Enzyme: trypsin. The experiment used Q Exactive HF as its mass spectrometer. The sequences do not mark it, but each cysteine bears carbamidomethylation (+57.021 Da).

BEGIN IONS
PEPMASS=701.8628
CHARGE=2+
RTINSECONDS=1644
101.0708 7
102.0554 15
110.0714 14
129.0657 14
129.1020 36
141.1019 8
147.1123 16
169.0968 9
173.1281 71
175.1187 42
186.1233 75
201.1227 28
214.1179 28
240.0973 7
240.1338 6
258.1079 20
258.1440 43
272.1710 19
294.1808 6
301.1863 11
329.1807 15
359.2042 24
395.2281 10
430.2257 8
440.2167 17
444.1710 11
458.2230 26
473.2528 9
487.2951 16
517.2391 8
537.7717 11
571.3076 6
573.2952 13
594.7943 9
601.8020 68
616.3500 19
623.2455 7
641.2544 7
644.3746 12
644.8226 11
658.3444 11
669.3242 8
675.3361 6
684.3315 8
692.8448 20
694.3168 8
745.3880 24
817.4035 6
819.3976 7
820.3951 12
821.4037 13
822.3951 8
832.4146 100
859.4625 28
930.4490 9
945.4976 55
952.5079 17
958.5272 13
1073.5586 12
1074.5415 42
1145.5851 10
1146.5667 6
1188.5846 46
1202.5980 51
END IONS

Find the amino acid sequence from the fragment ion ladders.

Precursor at m/z 701.8628 and 2+, hence neutral mass 1401.711 Da.

In the y series, reading runs from the C-terminus and begins at water plus a proton (19.018):
y1 175.1187: +156.1009 = R
y2 272.1710: +97.0523 = P
y3 359.2042: +87.0332 = S
y4 487.2951: +128.0909 = K
y6 745.3880: +258.0929 = maybe E + E
y7 832.4146: +87.0266 = S
y8 945.4976: +113.0830 = L/I
y9 1074.5415: +129.0439 = E
y10 1145.5851: +71.0436 = A
y11 1202.5980: +57.0129 = G
Last y -> MH+ (whole peptide): 200.12 = possibly L/I + S, or T + V (order not shown)

b series read N-terminus first; origin at a proton (1.007):
b2 201.1227: +200.1154 = possibly L/I + S, or T + V (order not shown)
b3 258.1440: +57.0213 = G
b4 329.1807: +71.0367 = A
b5 458.2230: +129.0423 = E
b6 571.3076: +113.0846 = L/I
b7 658.3444: +87.0368 = S

From these steps alone: [gap 200.1154]GAELS[gap 258.0929]KSPR. Leu and Ile weigh the same, so both are written L.

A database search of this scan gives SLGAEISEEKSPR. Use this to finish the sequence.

Gap 200.1154 -> SL (200.116)
Gap 258.0929 -> EE (258.085)
Its calculated mass is 1401.710 Da, and the precursor gives 1401.711.

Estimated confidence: 0.99
Labelled peaks: 101.0708 -> internal GA-CO, 102.0554 -> imm(E), 129.0657 -> internal GA, 173.1281 -> a2, 175.1187 -> y1, 201.1227 -> b2, 240.0973 -> internal GAE-H2O, 240.1338 -> b3-H2O, 258.1079 -> internal GAE, 258.1440 -> b3, 272.1710 -> y2, 301.1863 -> a4, 329.1807 -> b4, 359.2042 -> y3, 430.2257 -> a5, 440.2167 -> b5-H2O, 458.2230 -> b5, 473.2528 -> y8^2+, 487.2951 -> y4, 537.7717 -> y9^2+, 571.3076 -> b6, 573.2952 -> y10^2+, 601.8020 -> y11^2+, 658.3444 -> b7, 745.3880 -> y6, 832.4146 -> y7, 945.4976 -> y8, 1074.5415 -> y9, 1145.5851 -> y10, 1202.5980 -> y11
Apparently also in the isolation window: NVDDVNEAELKR (2+, m/z 701.35): 214.1179 -> b2, 444.1710 -> b4, 859.4625 -> y7, 958.5272 -> y8, 1073.5586 -> y9, 1188.5846 -> y10